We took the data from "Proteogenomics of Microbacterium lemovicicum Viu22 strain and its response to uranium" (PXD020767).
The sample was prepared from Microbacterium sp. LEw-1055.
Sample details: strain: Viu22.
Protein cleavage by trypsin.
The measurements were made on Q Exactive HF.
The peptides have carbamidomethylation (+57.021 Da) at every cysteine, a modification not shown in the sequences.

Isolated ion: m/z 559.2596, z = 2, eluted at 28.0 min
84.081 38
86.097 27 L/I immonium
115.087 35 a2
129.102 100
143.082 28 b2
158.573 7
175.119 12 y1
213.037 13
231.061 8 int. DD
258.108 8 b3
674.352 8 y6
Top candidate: AADDADAAIER, probable
Molecular formula: C44H72N14O20 | Calculated monoisotopic mass: 1116.5047 Da | Precursor mass error: -0.1 ppm | Share of listed intensity explained: 44% | Backbone bonds with an ion: 4 of 10 | Observed mass: 1116.505 Da | Residues the ladder does not order: D4-A5, D6-E10